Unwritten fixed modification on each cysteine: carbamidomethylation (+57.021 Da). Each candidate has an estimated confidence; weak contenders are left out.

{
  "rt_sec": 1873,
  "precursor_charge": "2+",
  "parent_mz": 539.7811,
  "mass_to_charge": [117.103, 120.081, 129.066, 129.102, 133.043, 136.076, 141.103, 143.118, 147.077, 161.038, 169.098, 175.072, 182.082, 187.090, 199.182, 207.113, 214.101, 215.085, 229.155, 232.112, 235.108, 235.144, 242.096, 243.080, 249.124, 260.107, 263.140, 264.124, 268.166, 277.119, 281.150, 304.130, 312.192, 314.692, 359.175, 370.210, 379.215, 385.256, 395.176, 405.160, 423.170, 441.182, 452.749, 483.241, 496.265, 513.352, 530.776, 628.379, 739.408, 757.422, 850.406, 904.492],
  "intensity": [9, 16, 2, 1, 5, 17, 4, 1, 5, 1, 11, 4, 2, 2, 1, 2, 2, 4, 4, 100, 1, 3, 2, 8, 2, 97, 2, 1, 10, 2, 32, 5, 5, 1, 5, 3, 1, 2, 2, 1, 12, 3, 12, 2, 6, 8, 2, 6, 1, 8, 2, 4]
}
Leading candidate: SSFEDKRPL (99%)
Matched intensity: 20%
Bond coverage: 7 of 8
Precursor neutral mass: 1077.548 Da
Peptide ends: one end was not made by the enzyme
Order not fixed by the main ion series: P8-L9
What each peak is: 229.155 (y2) | 385.256 (y3) | 513.352 (y4) | 628.379 (y5) | 314.692 (y5^2) | 757.422 (y6) | 379.215 (y6^2) | 904.492 (y7) | 452.749 (y7^2) | 496.265 (y8^2) | 175.072 (b2) | 850.406 (b7) | 739.408 (y6-H2O) | 370.210 (y6-H2O^2) | 304.130 (b3-H2O) | 147.077 (a2) | 530.776 (parent-H2O^2) | 120.081 (Imm-F)

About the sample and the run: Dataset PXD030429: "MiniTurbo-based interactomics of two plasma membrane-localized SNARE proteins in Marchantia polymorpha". Taxonomy: Marchantia polymorpha. Streptavidin or Myc-Trap pulldown, on-bead trypsin digestion, stage-tip desalting; nanoLC C18 (EASY-nLC) coupled to Q Exactive (Plus), DDA Top10/Top15 HCD. Enzyme: trypsin. Spectra from Q Exactive, fragmentation method HCD.